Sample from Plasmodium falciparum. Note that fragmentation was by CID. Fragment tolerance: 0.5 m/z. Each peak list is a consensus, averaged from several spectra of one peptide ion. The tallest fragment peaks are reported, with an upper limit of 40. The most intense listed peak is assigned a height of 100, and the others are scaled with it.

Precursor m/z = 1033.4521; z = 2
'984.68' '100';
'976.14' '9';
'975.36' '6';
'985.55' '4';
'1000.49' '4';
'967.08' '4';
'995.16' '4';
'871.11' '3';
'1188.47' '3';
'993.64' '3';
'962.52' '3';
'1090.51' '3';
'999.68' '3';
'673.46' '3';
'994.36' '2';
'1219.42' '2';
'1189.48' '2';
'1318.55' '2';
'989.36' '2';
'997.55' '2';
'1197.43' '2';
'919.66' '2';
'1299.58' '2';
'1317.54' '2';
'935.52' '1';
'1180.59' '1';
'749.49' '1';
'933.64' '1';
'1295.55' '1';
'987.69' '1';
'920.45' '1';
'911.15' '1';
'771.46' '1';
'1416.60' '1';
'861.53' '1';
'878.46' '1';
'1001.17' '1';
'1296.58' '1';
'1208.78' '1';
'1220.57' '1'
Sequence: INYMQVEGNMDTES(+79.97)VKK (60%); INYMQVEGNMDT(+79.97)ESVKK (35%)
Matched peaks for the leading candidate:
'984.68' '100' parent-98^2;
'976.14' '9' none;
'975.36' '6' none;
'985.55' '4' none;
'1000.49' '4' y8-17;
'967.08' '4' none;
'995.16' '4' none;
'871.11' '3' y15-98^2;
'1188.47' '3' y10;
'993.64' '3' none;
'962.52' '3' none;
'1090.51' '3' y10-98;
'999.68' '3' none;
'673.46' '3' y6-98;
'994.36' '2' none;
'1219.42' '2' y11-98;
'1189.48' '2' y10+i;
'1318.55' '2' y12-98;
'989.36' '2' none;
'997.55' '2' none;
'1197.43' '2' none;
'919.66' '2' none;
'1299.58' '2' none;
'1317.54' '2' none;
'935.52' '1' none;
'1180.59' '1' none;
'749.49' '1' none;
'933.64' '1' none;
'1295.55' '1' none;
'987.69' '1' none;
'920.45' '1' none;
'911.15' '1' none;
'771.46' '1' none;
'1416.60' '1' none;
'861.53' '1' none;
'878.46' '1' none;
'1001.17' '1' none;
'1296.58' '1' none;
'1208.78' '1' none;
'1220.57' '1' y11-98+i